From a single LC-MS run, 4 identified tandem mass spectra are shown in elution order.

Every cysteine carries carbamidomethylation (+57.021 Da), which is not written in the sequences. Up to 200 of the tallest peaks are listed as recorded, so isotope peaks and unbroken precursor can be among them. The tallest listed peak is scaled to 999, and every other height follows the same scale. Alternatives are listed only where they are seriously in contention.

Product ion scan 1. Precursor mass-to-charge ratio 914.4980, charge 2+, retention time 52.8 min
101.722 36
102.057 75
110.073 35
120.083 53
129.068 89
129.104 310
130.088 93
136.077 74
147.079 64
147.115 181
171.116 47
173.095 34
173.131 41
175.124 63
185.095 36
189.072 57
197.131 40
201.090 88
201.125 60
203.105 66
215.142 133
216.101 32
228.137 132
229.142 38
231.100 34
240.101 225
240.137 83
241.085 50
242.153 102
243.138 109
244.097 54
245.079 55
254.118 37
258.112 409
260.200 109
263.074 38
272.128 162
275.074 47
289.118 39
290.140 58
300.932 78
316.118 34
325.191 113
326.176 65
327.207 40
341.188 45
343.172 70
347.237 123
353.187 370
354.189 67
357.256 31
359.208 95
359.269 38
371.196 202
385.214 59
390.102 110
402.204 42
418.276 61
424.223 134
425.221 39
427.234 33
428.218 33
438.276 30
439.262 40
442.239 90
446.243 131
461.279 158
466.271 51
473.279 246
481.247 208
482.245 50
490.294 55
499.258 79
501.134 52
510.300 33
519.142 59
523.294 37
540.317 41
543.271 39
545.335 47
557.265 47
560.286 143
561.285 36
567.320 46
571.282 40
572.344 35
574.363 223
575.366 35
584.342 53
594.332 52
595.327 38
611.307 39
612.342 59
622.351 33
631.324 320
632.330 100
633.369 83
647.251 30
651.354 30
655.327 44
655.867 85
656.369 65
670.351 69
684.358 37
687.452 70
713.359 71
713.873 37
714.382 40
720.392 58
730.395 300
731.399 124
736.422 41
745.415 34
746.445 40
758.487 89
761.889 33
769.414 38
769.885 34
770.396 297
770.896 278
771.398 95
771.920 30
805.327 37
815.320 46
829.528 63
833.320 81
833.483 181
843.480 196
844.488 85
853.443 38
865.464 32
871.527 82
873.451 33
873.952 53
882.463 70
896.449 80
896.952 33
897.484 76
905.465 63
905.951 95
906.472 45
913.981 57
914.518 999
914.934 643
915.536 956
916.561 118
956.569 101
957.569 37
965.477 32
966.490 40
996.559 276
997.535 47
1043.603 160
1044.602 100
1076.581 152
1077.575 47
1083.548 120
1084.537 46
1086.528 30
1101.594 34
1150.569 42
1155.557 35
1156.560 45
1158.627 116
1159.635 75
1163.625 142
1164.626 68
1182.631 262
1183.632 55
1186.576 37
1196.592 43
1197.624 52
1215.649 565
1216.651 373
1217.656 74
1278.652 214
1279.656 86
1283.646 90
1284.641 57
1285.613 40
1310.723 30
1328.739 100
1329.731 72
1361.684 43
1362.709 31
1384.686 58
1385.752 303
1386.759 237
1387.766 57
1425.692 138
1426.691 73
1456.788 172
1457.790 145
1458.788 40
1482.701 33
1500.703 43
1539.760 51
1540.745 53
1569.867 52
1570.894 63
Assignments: y1 +R = 175.124 | y3 +PS = 359.208 | y4 +S = 446.243 | y5 +N = 560.286 | y6 +A = 631.324 | y7 +V = 730.395 | y8 +I = 843.480 | y9 +L = 956.569 | y10 +S = 1043.603 | y11 +D = 1158.627 | y12 +G = 1215.649 | y13 +L = 1328.739 | y14 +G = 1385.752 | y15 +A = 1456.788 | y16 +L = 1569.867 | b2 +EQ = 258.112 | b3 +L = 371.196 | b4 +A = 442.239 | b5 +G = 499.258 | b6 +L = 612.342 | y7-NH3 = 713.359 | y12-H2O = 1197.624 | y13-H2O = 1310.723 | y13-H2O²⁺ = 655.867 | y15-NH3²⁺ = 720.392 | b2-H2O = 240.101 | b2-NH3 = 241.085 | b3-H2O = 353.187 | b4-H2O = 424.223 | b5-H2O = 481.247 | b6-H2O = 594.332 | b7-H2O = 651.354 | b10-H2O = 966.490 | a1 = 102.057 | int AG = 129.068 | int GL = 171.116 | int SL-CO = 173.131 | int SP = 185.095 | int SL = 201.125 | int GLG = 228.137 | int QL = 242.153 | int SPS-H2O = 254.118 | int SPS = 272.128 | int GLG+i = 229.142 | b3-H2O+i = 354.189 | b5-H2O+i = 482.245 | y5+i = 561.285 | y6+i = 632.330 | y13-H2O²⁺+i = 656.369 | y7+i = 731.399 | y8+i = 844.488 | y9+i = 957.569 | y10+i = 1044.602 | y11+i = 1159.635 | y12+i = 1216.651 | y12+2i = 1217.656 | y13+i = 1329.731 | y14+i = 1386.759 | y14+2i = 1387.766 | y15+i = 1457.790 | y15+2i = 1458.788
Rank 1: EQLAGLGDSLIVANSPSR isolated at M+1
Estimated probability: 0.99
Protein match: DegV family protein (RAK27_03735, A0AAW9K3G5)
Position in protein: 260-277

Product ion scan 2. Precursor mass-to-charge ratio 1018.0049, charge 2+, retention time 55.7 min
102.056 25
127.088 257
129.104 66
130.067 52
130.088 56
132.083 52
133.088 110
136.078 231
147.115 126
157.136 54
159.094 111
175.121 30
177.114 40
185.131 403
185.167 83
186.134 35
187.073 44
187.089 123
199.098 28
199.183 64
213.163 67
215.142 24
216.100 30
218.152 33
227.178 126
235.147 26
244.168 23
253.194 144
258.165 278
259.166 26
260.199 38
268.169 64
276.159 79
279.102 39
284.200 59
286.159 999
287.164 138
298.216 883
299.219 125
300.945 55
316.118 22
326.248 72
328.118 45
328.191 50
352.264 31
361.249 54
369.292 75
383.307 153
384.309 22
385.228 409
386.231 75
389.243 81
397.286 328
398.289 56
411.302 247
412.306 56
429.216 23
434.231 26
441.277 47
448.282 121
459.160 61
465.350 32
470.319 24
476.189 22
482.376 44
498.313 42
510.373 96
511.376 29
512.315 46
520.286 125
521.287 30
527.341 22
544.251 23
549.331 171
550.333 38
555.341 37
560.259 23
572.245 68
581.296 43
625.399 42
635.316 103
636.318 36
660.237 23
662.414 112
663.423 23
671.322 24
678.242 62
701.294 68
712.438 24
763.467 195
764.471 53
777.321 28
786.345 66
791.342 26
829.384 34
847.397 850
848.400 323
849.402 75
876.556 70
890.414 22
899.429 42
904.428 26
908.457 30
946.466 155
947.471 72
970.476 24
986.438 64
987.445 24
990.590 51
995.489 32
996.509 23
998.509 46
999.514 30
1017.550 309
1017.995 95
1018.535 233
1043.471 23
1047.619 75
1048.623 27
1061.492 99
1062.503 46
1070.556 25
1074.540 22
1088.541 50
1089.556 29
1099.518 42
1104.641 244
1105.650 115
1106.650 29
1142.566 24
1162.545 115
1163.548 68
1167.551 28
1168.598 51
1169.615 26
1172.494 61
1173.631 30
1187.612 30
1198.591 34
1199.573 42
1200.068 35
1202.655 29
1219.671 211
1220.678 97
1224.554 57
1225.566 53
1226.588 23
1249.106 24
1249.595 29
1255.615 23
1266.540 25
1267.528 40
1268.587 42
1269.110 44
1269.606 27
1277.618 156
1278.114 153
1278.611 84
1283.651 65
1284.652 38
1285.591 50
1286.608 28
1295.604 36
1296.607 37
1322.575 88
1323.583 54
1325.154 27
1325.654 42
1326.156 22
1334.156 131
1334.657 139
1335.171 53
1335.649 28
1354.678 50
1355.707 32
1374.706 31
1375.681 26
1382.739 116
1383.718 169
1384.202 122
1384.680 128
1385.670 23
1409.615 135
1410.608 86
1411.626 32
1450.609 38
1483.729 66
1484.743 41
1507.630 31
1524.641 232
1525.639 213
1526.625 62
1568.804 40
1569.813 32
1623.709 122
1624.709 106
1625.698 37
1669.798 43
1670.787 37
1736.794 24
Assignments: y1 +K = 147.115 | y2 +E = 276.159 | y3 +I = 389.243 | y4 +M = 520.286 | y5 +D = 635.316 | y7 +PD = 847.397 | y8 +V = 946.466 | y9 +D = 1061.492 | y10 +T = 1162.545 | y11 +C = 1322.575 | y12 +S = 1409.615 | y13 +D = 1524.641 | y14 +V = 1623.709 | y15 +L = 1736.794 | b2 +IA = 185.131 | b3 +L = 298.216 | b4 +L = 411.302 | b5 +V = 510.373 | b6 +D = 625.399 | b7 +S = 712.438 | b10 +CTD = 1088.541 | b11 +V = 1187.612 | y1-H2O = 129.104 | y1-NH3 = 130.088 | y7-H2O = 829.384 | a2 = 157.136 | a4 = 383.307 | a5 = 482.376 | int LLV = 326.248 | int PDD = 328.118 | int LVD = 328.191 | int ALLV = 397.286 | int LLVD = 441.277 | int PDDM = 459.160 | int CTDV = 476.189 | int PDDMI = 572.245 | int PDDMIE = 701.294 | imm(E) = 102.056 | b2+i = 186.134 | b3+i = 299.219 | a4+i = 384.309 | int ALLV+i = 398.289 | b4+i = 412.306 | b5+i = 511.376 | y4+i = 521.287 | y5+i = 636.318 | y7+i = 848.400 | y7+2i = 849.402 | y8+i = 947.471 | y9+i = 1062.503 | y10+i = 1163.548 | y11+i = 1323.583 | y12+i = 1410.608 | y13+i = 1525.639 | y14+i = 1624.709
Rank 1: IALLVDSCTDVPDDMIEK isolated at M+1
Estimated probability: 0.99
Protein match: DegV family protein (RAK27_07630, A0AAW9K2K2)
Position in protein: 6-23

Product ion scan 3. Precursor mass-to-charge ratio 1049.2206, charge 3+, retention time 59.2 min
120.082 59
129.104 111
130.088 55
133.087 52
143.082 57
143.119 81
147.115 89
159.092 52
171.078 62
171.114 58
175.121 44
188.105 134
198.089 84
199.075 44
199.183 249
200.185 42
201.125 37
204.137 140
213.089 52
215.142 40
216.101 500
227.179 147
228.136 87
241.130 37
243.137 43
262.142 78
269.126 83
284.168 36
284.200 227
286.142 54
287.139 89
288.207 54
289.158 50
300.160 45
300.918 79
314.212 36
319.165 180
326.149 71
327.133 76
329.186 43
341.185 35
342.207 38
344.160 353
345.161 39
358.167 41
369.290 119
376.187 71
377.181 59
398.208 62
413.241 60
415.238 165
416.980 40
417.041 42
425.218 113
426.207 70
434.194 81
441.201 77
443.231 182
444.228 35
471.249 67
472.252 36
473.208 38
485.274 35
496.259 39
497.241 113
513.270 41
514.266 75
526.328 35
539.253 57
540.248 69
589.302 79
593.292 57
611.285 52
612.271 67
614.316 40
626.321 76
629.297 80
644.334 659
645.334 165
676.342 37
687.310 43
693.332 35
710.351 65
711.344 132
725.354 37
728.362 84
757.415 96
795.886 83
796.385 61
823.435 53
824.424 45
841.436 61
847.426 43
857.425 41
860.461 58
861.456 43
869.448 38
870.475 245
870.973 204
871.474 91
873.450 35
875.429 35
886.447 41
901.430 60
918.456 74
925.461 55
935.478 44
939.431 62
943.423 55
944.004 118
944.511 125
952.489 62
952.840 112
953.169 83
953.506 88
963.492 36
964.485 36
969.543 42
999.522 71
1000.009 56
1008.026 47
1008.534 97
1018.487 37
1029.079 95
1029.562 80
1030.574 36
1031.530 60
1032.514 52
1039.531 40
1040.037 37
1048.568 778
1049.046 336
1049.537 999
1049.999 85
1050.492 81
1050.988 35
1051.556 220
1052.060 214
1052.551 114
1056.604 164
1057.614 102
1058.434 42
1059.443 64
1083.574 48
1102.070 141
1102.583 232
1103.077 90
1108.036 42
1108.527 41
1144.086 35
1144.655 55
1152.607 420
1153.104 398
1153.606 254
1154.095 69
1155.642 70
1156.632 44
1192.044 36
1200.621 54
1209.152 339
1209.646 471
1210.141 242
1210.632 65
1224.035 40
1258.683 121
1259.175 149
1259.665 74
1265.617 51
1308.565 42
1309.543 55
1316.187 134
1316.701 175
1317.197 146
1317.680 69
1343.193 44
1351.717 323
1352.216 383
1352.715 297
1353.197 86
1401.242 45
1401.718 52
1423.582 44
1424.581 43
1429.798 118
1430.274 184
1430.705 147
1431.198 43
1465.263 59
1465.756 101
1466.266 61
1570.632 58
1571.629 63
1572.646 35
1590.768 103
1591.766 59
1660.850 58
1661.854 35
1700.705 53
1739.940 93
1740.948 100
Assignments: y1 +K = 147.115 | y2 +G = 204.137 | y3 +D = 319.165 | y4 +D = 434.194 | y6 +PL = 644.334 | y7 +I = 757.415 | y10 +RIE = 1155.642 | y16 = 1739.940 | y16²⁺ = 870.475 | y17²⁺ +F = 944.004 | y19²⁺ +SQ = 1051.556 | y20²⁺ +T = 1102.070 | y21²⁺ +T = 1152.607 | y22²⁺ +I = 1209.152 | y23²⁺ +V = 1258.683 | y24²⁺ +D = 1316.187 | y25²⁺ +A = 1351.717 | y26²⁺ +V = 1401.242 | y27³⁺ +G = 953.506 | b2 +NT = 216.101 | b3 +A = 287.139 | b4 +G = 344.160 | b5 +V = 443.231 | b6 +A = 514.266 | b7 +D = 629.297 | b8 +V = 728.362 | b17 = 1660.850 | y1-H2O = 129.104 | y1-NH3 = 130.088 | y6-H2O = 626.321 | y18-NH3²⁺ = 999.522 | y21-NH3²⁺ = 1144.086 | y22-NH3²⁺ = 1200.621 | y25-NH3²⁺ = 1343.193 | b2-H2O = 198.089 | b2-NH3 = 199.075 | b3-H2O = 269.126 | b4-H2O = 326.149 | b4-NH3 = 327.133 | b5-H2O = 425.218 | b5-NH3 = 426.207 | b6-H2O = 496.259 | b6-NH3 = 497.241 | b7-H2O = 611.285 | b7-NH3 = 612.271 | b8-H2O = 710.351 | b8-NH3 = 711.344 | b9-H2O = 823.435 | b9-NH3 = 824.424 | a2 = 188.105 | a5 = 415.238 | int VA-CO = 143.119 | int VA = 171.114 | int IT = 215.142 | int AGV = 228.136 | int IE = 243.137 | int VAD = 286.142 | int VIT = 314.212 | int TAGV = 329.186 | int PLDD = 441.201 | imm(F) = 120.082 | b4+i = 345.161 | y6+i = 645.334 | y16²⁺+i = 870.973 | y16²⁺+2i = 871.474 | y17²⁺+i = 944.511 | y19²⁺+i = 1052.060 | y21²⁺+i = 1153.104 | y21²⁺+2i = 1153.606 | y22²⁺+i = 1209.646 | y22²⁺+2i = 1210.141 | y23²⁺+i = 1259.175 | y25²⁺+i = 1352.216 | y25²⁺+2i = 1352.715 | b17+i = 1661.854 | y16+i = 1740.948
Rank 1: NTAGVADVITTSQFPGTTLDRIEIPLDDGK isolated at M+1
Estimated probability: 0.99
Protein match: Ribosome biogenesis GTPase YqeH (yqeH, A0AAW9JXT8)
Position in protein: 194-223

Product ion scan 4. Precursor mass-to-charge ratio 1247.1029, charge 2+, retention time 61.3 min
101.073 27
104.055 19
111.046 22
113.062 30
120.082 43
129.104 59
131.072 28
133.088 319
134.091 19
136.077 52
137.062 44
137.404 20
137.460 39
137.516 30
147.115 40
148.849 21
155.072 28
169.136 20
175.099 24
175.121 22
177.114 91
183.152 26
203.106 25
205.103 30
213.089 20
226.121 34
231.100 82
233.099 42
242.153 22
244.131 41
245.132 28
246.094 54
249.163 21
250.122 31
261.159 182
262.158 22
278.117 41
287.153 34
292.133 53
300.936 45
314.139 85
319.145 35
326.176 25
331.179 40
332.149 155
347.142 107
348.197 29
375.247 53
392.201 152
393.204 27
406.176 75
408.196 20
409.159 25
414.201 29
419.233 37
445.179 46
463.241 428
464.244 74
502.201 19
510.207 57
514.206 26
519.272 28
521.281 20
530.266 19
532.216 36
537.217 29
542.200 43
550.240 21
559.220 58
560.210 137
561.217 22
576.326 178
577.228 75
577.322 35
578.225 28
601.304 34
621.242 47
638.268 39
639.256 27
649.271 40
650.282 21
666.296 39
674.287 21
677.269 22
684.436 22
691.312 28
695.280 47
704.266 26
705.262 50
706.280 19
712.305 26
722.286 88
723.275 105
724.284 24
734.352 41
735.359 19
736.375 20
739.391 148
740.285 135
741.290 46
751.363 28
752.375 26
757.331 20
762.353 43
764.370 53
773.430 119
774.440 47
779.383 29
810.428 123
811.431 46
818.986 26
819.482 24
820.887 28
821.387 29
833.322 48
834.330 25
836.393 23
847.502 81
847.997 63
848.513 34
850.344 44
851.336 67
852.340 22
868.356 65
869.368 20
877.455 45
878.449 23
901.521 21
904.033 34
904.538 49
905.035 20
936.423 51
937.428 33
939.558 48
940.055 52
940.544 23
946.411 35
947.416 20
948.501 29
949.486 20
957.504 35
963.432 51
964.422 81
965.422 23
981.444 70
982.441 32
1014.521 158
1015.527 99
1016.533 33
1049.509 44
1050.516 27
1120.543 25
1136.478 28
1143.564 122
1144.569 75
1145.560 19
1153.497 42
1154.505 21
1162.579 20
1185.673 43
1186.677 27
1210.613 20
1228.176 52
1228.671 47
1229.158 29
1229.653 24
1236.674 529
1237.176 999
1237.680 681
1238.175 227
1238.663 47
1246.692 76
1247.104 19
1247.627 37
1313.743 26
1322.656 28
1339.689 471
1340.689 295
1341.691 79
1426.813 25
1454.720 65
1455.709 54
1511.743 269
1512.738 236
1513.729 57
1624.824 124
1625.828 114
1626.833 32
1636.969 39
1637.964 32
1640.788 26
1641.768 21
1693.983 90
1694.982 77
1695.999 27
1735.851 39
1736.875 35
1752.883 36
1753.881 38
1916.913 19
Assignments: y1 +K = 147.115 | y2 +N = 261.159 | y3 +M = 392.201 | y4 +A = 463.241 | y5 +I = 576.326 | y6 +Y = 739.391 | y7 +A = 810.428 | y8 +F = 957.504 | y9 +G = 1014.521 | y10 +E = 1143.564 | y12 +PV = 1339.689 | y13 +D = 1454.720 | y14 +G = 1511.743 | y15 +L = 1624.824 | y16 +Q = 1752.883 | b2 +TE = 231.100 | b3 +T = 332.149 | b7 = 868.356 | b8 +L = 981.444 | b10 +GD = 1153.497 | y1-H2O = 129.104 | y2-NH3 = 244.131 | y12-NH3 = 1322.656 | y16-NH3 = 1735.851 | b2-H2O = 213.089 | b3-H2O = 314.139 | b4-H2O = 445.179 | b5-H2O = 559.220 | b5-NH3 = 560.210 | b6-H2O = 722.286 | b6-NH3 = 723.275 | b7-H2O = 850.344 | b7-NH3 = 851.336 | b8-H2O = 963.432 | b8-NH3 = 964.422 | b10-NH3 = 1136.478 | a2 = 203.106 | int TM-CO = 205.103 | int TM = 233.099 | int QL = 242.153 | int MN = 246.094 | int NY-CO = 250.122 | int NY = 278.117 | int YQ = 292.133 | int PVE = 326.176 | int TMN = 347.142 | int AYI = 348.197 | int NYQ = 406.176 | int MNY = 409.159 | int QLGD = 414.201 | int AYIA = 419.233 | int TMNY = 510.207 | int PVEGF = 530.266 | int MNYQ = 537.217 | int PVEGFA = 601.304 | imm(Q) = 101.073 | imm(M) = 104.055 | imm(F) = 120.082 | imm(Y) = 136.077 | y3+i = 393.204 | y4+i = 464.244 | b5-NH3+i = 561.217 | b6-NH3+i = 724.284 | y7+i = 811.431 | b7-NH3+i = 852.340 | b8-NH3+i = 965.422 | b8+i = 982.441 | y9+i = 1015.527 | y9+2i = 1016.533 | y10+i = 1144.569 | b10+i = 1154.505 | y12+i = 1340.689 | y12+2i = 1341.691 | y14+i = 1512.738 | y14+2i = 1513.729 | y15+i = 1625.828 | y15+2i = 1626.833 | y16+i = 1753.881
Rank 1: TETMNYQLGDPVEGFAYIAMNK isolated at M+1
Estimated probability: 0.99
Protein match: S1-like domain-containing RNA-binding protein (RAK27_17415, A0AAW9K9F3)
Position in protein: 35-56

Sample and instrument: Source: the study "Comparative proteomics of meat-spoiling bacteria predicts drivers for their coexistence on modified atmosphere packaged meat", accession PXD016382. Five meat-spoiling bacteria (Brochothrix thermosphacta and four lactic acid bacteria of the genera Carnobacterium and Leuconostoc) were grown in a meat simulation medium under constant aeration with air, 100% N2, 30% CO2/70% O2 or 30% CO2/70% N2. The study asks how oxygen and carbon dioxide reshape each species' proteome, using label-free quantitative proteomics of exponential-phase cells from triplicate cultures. Recorded for this sample: material: bacterial cells; medium: meat simulation medium; time: exponential growth phase. enzyme=trypsin. Note that the data were acquired on Q Exactive HF-X with HCD fragmentation.